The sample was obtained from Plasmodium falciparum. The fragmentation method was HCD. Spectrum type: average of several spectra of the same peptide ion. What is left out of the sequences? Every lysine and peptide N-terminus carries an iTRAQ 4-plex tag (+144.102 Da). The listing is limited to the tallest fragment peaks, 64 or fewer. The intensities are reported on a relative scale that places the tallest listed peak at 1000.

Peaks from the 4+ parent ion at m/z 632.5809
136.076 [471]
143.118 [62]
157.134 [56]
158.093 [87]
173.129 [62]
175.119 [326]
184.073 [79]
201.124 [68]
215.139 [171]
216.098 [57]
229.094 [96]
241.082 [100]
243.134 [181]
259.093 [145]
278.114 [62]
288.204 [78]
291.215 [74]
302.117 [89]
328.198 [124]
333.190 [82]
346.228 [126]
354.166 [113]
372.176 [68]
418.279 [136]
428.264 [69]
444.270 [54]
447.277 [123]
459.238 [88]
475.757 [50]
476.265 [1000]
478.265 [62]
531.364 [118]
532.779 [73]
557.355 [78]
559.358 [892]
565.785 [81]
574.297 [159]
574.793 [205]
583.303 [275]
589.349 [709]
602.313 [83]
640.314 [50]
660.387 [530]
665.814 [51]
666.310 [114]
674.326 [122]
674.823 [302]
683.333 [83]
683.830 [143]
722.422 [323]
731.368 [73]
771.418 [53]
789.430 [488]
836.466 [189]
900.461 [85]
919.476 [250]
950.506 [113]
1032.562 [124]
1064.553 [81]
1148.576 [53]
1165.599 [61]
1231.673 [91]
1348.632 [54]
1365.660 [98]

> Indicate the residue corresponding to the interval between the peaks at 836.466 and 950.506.
Gap: 114.040 | Match: asparagine (N) | Residue mass: 114.043

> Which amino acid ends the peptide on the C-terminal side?
It is arginine (R).

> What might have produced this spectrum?
TSLLYNNNTMSIIEEALMGIR - high, 99%

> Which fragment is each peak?
imm(Y)	136.076
y(1)-NH3	158.093
internal SL-CO	173.129
y(1)	175.119
internal SL	201.124
internal IE-CO	215.139
internal NT	216.098
internal NN	229.094
internal EE-H2O	241.082
internal IE	243.134
internal EE	259.093
internal YN	278.114
y(2)	288.204
y(3)-NH3	328.198
b(2)	333.190
internal IEE-H2O	354.166
internal IEE	372.176
a(3)	418.279
b(3)-H2O	428.264
y(4)-NH3	459.238
y(4)	476.265
a(4)	531.364
b(4)	559.358
y(5)	589.349
y(6)	660.387
b(5)	722.422
y(7)-H2O	771.418
y(7)	789.430
b(6)	836.466
y(8)-H2O	900.461
b(7)	950.506
b(8)	1064.553
b(9)-NH3	1148.576
b(9)	1165.599
y(11)	1231.673
b(11)-H2O	1365.660

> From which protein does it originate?
Multidrug resistance protein 1 (PF3D7_0523000, Q7K6A5), residues 222 to 242.

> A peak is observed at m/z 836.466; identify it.
m/z 836.466: b(6), the first 6 residues (TSLLYN), charge 1+.

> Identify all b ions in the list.
b2, b4, b5, b6, b7, b8 and b9.